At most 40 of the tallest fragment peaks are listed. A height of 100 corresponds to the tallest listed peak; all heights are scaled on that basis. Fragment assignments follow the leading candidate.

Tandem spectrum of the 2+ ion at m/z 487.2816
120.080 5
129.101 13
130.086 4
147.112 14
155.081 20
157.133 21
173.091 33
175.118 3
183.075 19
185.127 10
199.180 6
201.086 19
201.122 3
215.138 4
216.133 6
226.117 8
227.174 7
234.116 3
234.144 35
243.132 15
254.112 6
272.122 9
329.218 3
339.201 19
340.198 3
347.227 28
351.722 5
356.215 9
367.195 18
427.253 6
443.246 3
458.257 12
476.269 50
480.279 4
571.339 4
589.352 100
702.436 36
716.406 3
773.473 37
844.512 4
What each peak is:
147.112  y1 +K
234.144  y2 +S
347.227  y3 +L
476.269  y4 +E
589.352  y5 +L
702.436  y6 +L
351.722  y6 2+
773.473  y7 +A
844.512  y8 +A
201.086  b2 +EA
272.122  b3 +A
129.101  y1-H2O
130.086  y1-NH3
216.133  y2-H2O
329.218  y3-H2O
458.257  y4-H2O
571.339  y5-H2O
183.075  b2-H2O
254.112  b3-H2O
367.195  b4-H2O
480.279  b5-H2O
173.091  a2
157.133  internal AL-CO
185.127  internal AL
199.180  internal LL-CO
201.122  internal LS
215.138  internal LE-CO
227.174  internal LL
243.132  internal LE
356.215  internal LLE
427.253  internal ALLE
443.246  internal LELS
Candidates, best first:
1. EAALLELSK (confidence 99%)
Modifications: none | Calculated mass: 972.5492 Da | Error: -0.5 ppm | Backbone bonds with an ion: 8 of 8 | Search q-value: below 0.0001 | Protein match: CCR4-NOT transcription complex subunit 9 (ntl-9, Q18224) | Measured neutral mass: 972.549 Da | Residues whose order the peaks leave open: none

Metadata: The sample under study is from Caenorhabditis elegans. Recorded for this sample: material: embryos; treatment: heat stress (26 °C); extract: GFP-Trap immunoprecipitation. Peptides were generated by digestion with trypsin. Instrument: Orbitrap Exploris 480 (fragmentation by HCD).